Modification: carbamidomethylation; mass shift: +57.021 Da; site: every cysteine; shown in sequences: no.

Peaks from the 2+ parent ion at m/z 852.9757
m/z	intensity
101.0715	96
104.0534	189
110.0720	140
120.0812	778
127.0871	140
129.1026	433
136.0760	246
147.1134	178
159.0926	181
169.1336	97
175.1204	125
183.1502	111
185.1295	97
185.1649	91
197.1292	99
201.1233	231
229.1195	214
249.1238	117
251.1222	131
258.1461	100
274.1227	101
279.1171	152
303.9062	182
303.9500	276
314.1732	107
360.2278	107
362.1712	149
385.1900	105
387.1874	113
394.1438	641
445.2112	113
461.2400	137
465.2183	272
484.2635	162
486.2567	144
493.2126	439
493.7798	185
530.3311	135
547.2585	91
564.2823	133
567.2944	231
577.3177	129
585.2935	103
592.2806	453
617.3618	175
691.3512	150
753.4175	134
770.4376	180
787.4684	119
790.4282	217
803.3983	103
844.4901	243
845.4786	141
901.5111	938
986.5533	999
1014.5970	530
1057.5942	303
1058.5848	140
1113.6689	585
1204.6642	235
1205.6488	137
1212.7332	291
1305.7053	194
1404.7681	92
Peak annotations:
901.5111,y11
120.0812,immonium F
394.1438,b3
1113.6689,y13
1014.5970,y12
592.2806,b5
493.2126,b4
129.1026,y1-H2O
1212.7332,y14
465.2183,a4
844.4901,y10
201.1233,y2-NH3
104.0534,immonium M
770.4376,y9-NH3
147.1134,y1
617.3618,y7
279.1171,b2
691.3512,b6
362.1712,internal FDV
461.2400,internal FDVV
530.3311,y6
564.2823,a5
251.1222,a2
787.4684,y9
360.2278,y4
314.1732,internal DVV
258.1461,internal GIS
185.1295,internal LA
Peptide: MFDVVVIGGGISGLAAAK (0.99)
Modifications: none | Theoretical neutral mass: 1703.9280 Da | Mass error: +5.2 ppm | Explained intensity: 56% | Source protein: Amine oxidase [flavin-containing] A (Maoa, Q64133) | Protein positions: 13-30 | Organism: Mus musculus | Residues whose order the peaks leave open: M1-F2, G10-I11, G13-L14

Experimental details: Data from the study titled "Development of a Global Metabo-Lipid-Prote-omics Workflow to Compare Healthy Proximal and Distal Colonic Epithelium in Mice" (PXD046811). The sample was sourced from Mus musculus. The sample: genotype: wild type; health: healthy. Peptides were generated by digestion with trypsin. How were the spectra acquired? On Q Exactive HF-X, using HCD.